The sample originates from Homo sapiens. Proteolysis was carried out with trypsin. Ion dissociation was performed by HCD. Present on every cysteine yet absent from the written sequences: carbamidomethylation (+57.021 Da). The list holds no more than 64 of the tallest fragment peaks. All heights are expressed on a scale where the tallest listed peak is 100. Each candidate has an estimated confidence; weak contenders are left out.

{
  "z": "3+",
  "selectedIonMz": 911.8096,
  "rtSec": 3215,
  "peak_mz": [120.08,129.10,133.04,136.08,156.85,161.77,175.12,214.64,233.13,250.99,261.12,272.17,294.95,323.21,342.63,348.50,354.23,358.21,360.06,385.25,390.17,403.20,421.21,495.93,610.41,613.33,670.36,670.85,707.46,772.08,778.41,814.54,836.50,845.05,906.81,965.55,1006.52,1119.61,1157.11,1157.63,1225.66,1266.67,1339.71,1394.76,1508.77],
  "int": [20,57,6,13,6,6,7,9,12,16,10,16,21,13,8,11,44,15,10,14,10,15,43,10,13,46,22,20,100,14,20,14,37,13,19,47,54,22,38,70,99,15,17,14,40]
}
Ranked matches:
* KYEPIFLDIFQNPYEEPPKLPR | 99%
Modifications: none; Formula: C131H193N29O35; Monoisotopic mass: 2732.4214 Da; Mass error: -5.3 ppm; Matched intensity: 70%; Bond coverage: 14 of 21; Order not fixed by the main ion series: K1-E3, P4-F6, L7-D8, P13-Y14, P18-K19
Peaks accounted for:
- Imm-F, 120.08
- Imm-Y, 136.08
- y1, 175.12
- int(PY-CO), 233.13
- int(PY), 261.12
- y2, 272.17
- int(PPK), 323.21
- y6++, 354.23
- y3, 385.25
- b3-H2O, 403.20
- b3, 421.21
- y5, 610.41
- y10++, 613.33
- y11++, 670.36
- y6, 707.46
- b6, 778.41
- y7, 836.50
- y8, 965.55
- b8, 1006.52
- b9, 1119.61
- y19++, 1157.11
- y10, 1225.66
- b10, 1266.67
- y11, 1339.71
- b11, 1394.76
- b12, 1508.77